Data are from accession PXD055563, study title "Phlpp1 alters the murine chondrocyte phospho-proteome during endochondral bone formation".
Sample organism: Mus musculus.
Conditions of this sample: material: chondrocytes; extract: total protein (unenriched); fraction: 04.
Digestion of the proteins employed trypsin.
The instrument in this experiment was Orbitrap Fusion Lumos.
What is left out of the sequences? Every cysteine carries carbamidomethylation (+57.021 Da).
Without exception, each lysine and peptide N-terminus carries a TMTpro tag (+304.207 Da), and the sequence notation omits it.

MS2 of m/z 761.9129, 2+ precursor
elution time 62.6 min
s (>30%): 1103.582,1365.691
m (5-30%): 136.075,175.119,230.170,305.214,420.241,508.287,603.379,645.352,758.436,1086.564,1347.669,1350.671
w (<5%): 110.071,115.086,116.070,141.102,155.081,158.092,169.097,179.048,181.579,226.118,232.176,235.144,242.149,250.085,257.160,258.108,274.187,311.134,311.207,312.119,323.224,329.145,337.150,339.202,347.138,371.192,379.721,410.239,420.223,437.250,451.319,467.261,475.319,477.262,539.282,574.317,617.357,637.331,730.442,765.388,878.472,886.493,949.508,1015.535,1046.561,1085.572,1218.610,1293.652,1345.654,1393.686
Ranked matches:
1. N[Deamidated]GPALQEAYVR (very high)
PTMs: deamidation on N1
Calculated monoisotopic mass: 1521.8112 Da
Bond coverage: 10 of 10
Peaks accounted for: immonium Y at 136.075, internal PA-28 at 141.102, internal GP at 155.081, y1-17 at 158.092, internal PA at 169.097, y1 at 175.119, internal GPA at 226.118, internal LQ at 242.149, y2-17 at 257.160, internal QE at 258.108, y2 at 274.187, whole tag at 305.214, internal QEA-18 at 311.134, internal QEA at 329.145, internal GPAL at 339.202, internal LQE at 371.192, internal PALQ at 410.239, y3-17 at 420.223, b1 at 420.241, y3 at 437.250, b2 at 477.262, y4 at 508.287, internal PALQE at 539.282, b3 at 574.317, a4 at 617.357, y5 at 637.331, b4 at 645.352, a5 at 730.442, b5 at 758.436, y6 at 765.388, y7 at 878.472, b6 at 886.493, y8 at 949.508, b7 at 1015.535, y9 at 1046.561, y10-18 at 1085.572, b8 at 1086.564, y10 at 1103.582